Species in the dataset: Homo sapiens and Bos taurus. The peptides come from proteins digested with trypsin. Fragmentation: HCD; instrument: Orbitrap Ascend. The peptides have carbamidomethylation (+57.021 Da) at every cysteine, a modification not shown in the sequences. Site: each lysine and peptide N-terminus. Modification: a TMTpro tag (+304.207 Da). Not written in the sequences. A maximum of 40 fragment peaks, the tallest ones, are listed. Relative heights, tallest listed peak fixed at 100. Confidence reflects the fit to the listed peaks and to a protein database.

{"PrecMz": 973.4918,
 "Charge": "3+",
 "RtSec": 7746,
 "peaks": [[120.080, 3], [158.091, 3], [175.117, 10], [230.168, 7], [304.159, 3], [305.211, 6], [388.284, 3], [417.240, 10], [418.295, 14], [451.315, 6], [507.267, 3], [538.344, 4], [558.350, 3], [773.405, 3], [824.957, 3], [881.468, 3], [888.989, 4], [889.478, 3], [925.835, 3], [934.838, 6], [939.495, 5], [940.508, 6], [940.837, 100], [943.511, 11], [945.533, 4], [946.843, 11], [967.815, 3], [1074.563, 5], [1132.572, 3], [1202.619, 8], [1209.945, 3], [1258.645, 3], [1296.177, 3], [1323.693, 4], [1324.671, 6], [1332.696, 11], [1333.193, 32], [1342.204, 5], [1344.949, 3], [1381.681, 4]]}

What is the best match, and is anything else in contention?
IAS[Phospho]DEEIQGTKDAVIQDLER
Estimated probability: 99%
Other possibilities: -

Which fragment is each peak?
158.091	y1-NH3
175.117	y1
304.159	y2
305.211	tag ion
417.240	y3
418.295	b1
558.350	b3-H3PO4
773.405	y6
824.957	y12^2
888.989	y13^2
939.495	b12-H3PO4^2
940.837	p-H3PO4^3
943.511	y8
945.533	y14^2
967.815	p-NH3^3
1074.563	y16^2
1202.619	b17-H3PO4^2
1323.693	b19-H3PO4^2

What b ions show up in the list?
b1.

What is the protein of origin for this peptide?
Palladin (PALLD, Q8WX93, Homo sapiens), residues 891 to 910.